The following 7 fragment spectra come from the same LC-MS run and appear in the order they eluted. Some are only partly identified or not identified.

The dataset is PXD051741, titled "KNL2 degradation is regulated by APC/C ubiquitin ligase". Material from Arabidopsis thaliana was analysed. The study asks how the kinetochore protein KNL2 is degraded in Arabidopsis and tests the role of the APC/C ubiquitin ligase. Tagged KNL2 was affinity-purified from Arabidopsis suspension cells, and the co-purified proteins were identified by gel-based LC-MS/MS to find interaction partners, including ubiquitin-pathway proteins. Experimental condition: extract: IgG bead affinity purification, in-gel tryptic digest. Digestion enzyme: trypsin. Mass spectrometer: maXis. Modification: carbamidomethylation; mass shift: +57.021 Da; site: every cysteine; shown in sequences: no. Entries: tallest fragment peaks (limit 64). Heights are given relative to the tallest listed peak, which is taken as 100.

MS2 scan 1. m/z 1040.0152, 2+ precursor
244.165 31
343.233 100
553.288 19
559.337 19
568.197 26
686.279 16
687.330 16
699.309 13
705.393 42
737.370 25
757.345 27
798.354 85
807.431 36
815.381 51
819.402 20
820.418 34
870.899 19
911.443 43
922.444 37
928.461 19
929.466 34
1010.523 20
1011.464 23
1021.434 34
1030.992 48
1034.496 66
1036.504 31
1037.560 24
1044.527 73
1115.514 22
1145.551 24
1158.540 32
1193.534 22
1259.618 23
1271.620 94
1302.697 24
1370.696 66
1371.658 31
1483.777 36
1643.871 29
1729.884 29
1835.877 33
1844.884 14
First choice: LREESVLTDTDDAVYQPK
Assignment confidence: low, 60%
Runners-up: n/a
Peak identities: y2 244.165, y6 705.393, y7 820.418, precursor-18(2+) 1030.992, y9 1036.504, b11 1259.618, b16 1835.877

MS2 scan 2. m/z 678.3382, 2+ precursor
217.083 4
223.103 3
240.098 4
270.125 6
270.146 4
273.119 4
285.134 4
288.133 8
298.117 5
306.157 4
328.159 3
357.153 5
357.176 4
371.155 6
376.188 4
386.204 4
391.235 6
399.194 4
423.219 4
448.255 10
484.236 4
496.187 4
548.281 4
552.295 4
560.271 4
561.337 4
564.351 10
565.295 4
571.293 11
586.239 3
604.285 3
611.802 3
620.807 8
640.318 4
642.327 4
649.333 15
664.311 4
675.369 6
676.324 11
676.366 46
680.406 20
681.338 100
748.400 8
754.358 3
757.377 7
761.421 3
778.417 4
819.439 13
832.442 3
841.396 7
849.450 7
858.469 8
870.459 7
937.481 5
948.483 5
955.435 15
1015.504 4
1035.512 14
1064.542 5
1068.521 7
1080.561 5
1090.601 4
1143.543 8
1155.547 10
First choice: SLSLNSSDYIEK
Assignment confidence: fairly high, 90%
Runners-up: n/a
Mods: none | Molecular formula: C58H94N14O23 | Matched intensity: 9%
Peak identities: b3-18 270.146, y4 552.295, y6 754.358, y7 841.396, y8 955.435, y9 1068.521, y10 1155.547
Likely co-fragmented peptide: IPSGELWGGNPAR/2 at m/z 677.35, with b5 484.236, y6 571.293, y7 757.377, y8 870.459, y11 1143.543

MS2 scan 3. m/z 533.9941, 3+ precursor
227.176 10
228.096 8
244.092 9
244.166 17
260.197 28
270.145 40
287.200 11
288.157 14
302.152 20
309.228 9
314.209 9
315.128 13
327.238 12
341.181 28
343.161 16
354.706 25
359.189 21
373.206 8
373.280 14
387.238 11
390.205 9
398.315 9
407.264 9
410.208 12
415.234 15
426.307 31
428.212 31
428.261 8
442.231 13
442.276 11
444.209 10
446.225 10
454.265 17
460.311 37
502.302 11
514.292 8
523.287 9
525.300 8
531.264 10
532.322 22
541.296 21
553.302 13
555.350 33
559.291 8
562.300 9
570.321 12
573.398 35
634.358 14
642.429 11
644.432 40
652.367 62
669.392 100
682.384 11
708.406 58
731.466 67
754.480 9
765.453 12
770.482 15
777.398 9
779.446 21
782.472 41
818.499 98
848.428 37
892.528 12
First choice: KVVVENISSALSILK
Assignment confidence: high, 99%
Runners-up: n/a
Mods: none | Molecular formula: C72H130N18O22 | Matched intensity: 58%
Peak identities: internal IL 227.176, internal EN 244.092, y2 260.197, internal ISS-18 270.145, y5(2+) 287.200, internal ISS 288.157, b3-18 309.228, y6-17(2+) 314.209, b3 327.238, internal VEN 343.161, internal ISSA 359.189, y3 373.280, b4 426.307, internal VVEN 442.231, internal ENIS 444.209, y4 460.311, b10(2+) 514.292, b5 555.350, y5 573.398, y6 644.432, b6-17 652.367, b6 669.392, y7 731.466, a7 754.480, b7-17 765.453, b7 782.472, y8 818.499

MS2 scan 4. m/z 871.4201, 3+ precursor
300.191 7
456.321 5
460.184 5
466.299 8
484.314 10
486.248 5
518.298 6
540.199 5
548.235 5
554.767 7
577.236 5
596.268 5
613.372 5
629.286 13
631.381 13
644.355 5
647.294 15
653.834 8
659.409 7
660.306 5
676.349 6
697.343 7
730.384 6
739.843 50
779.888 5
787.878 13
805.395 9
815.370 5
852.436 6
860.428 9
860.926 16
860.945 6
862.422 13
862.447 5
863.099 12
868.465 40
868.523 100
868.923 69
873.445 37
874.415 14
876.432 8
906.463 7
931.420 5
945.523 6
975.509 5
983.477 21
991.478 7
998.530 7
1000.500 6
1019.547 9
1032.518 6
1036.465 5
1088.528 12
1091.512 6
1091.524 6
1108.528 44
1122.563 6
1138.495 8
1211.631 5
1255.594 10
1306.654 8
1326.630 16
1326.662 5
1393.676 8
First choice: SSSQGTVPM(ox)SQISPSFVAESVDEVK
Assignment confidence: fairly high, 90%
Runners-up: n/a
Mods: oxidation on M9 | Molecular formula: C110H178N28O43S | Matched intensity: 16%
Peak identities: b6 548.235, b7-18 629.286, b7 647.294, y12(2+) 653.834, y6 676.349, y13(2+) 697.343, y7 805.395, y16-18(2+) 852.436, y8 876.432, y9 975.509, y18(2+) 983.477, y10 1122.563, y12 1306.654, y13 1393.676

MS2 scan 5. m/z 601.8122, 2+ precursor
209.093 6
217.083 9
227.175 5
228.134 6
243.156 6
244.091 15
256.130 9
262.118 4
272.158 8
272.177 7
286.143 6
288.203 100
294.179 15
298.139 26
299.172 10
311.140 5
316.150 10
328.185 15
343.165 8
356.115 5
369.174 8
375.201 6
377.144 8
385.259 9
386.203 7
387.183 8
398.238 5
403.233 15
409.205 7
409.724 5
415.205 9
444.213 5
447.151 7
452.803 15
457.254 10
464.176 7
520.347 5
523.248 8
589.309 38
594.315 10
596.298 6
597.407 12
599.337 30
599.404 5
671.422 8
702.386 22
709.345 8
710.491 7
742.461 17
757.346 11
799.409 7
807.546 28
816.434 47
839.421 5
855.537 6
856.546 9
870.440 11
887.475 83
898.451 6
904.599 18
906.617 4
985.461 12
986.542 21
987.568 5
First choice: DTVANIWDIR
Assignment confidence: high, 99%
Runners-up: n/a
Mods: none | Molecular formula: C53H83N15O17 | Matched intensity: 53%
Peak identities: b2 217.083, internal NI 228.134, internal TVA 272.158, y2 288.203, b3-18 298.139, internal ANI 299.172, b3 316.150, b4-18 369.174, y3-17 386.203, b4 387.183, internal VANI 398.238, y3 403.233, y4 589.309, b6-18 596.298, y5 702.386, y6-17 799.409, y6 816.434, y7-17 870.440, y7 887.475, y8 986.542

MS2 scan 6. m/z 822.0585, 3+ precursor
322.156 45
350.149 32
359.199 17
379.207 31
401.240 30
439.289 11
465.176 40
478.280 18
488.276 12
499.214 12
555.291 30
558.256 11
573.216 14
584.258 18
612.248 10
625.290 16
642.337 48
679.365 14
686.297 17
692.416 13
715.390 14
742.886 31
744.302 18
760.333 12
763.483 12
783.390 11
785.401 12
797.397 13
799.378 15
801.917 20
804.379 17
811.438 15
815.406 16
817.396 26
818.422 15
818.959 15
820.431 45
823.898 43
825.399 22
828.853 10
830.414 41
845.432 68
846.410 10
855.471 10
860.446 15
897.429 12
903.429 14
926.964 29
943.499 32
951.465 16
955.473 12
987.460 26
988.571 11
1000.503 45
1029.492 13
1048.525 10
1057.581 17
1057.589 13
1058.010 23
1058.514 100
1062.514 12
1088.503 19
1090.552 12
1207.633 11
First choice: YWDFYSSESLEHDLPGHLLR
Assignment confidence: fairly high, 90%
Runners-up: n/a
Mods: none | Molecular formula: C114H158N28O34 | Matched intensity: 24%
Peak identities: a2 322.156, b2 350.149, b3 465.176, b4 612.248, y6 692.416, y14(2+) 801.917, y15(2+) 845.432, y16(2+) 926.964, y17(2+) 1000.503, y9 1057.589, y18(2+) 1058.010

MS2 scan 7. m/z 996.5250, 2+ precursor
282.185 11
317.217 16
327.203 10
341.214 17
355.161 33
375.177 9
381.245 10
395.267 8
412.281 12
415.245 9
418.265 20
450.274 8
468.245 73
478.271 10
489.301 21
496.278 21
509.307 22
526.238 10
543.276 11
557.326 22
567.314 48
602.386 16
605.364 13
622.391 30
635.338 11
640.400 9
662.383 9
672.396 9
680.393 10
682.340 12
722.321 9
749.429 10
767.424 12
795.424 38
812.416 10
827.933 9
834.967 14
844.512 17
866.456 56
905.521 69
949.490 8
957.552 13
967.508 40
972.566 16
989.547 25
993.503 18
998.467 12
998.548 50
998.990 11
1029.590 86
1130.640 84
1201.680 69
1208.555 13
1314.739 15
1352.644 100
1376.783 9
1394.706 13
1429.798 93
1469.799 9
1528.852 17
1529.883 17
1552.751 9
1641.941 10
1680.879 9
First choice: VLNLSIPCTNMLSNLFR
Assignment confidence: fairly high, 90%
Runners-up: n/a
Mods: only the fixed ones | Molecular formula: C87H146N24O25S2 | Matched intensity: 16%
Peak identities: b3 327.203, b5-18 509.307, b6-18 622.391, b6 640.400, y6 749.429, b9 998.548, y11 1352.644, y13 1552.751